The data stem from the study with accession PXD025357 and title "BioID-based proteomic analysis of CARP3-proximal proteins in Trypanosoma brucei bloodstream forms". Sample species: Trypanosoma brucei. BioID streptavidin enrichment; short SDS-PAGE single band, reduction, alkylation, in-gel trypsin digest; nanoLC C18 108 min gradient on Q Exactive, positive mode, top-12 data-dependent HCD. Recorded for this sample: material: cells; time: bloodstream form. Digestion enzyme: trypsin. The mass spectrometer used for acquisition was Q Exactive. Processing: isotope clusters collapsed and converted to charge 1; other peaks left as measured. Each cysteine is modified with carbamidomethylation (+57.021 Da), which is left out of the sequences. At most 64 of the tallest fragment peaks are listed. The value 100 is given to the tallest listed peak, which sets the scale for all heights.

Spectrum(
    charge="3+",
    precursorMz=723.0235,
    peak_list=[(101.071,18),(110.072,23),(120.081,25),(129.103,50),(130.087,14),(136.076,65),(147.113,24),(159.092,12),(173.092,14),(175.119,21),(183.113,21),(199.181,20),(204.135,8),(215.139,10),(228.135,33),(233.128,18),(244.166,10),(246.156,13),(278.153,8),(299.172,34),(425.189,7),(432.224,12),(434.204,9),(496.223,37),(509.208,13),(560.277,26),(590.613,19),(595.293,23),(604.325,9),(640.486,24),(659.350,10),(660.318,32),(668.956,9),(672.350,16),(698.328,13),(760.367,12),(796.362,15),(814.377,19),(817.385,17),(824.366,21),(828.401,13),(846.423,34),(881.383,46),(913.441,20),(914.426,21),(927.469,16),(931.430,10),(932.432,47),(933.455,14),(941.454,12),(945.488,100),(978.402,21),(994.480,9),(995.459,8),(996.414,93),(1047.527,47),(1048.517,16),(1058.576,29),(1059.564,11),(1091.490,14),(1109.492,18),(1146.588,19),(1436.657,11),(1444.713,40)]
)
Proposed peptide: ATITKDDTVLLN[Deamidated]GGGDVAM[Oxidation]MK (confidence 95%) / ATITKDDTVLLN[Deamidated]GGGDVAMM[Oxidation]K (confidence 5%)
Modified residues: deamidation on N12 and oxidation on M19; Elemental formula: C90H155N23O34S2; Theoretical neutral mass: 2166.0548 Da; Explained intensity: 46%; From protein: Chaperonin HSP60, mitochondrial (HSP60, Q37683); Protein's organism: Trypanosoma brucei
Interpreted peaks for the first candidate: y1-H2O at 129.103; y1-NH3 at 130.087; y1 at 147.113; b2 at 173.092; int(TI) at 215.139; y2 at 278.153; y3 at 425.189; y4 at 496.223; y5 at 595.293; b13²⁺ at 672.350; y15-H2O²⁺ at 760.367; y9-CH4SO at 817.385; y8 at 824.366; b8-H2O at 828.401; b8 at 846.423; y9 at 881.383; b9-H2O at 927.469; y18²⁺ at 941.454; b9 at 945.488; y10-H2O at 978.402; y10 at 996.414; y20²⁺ at 1048.517; b10 at 1058.576; y11-H2O at 1091.490; y11 at 1109.492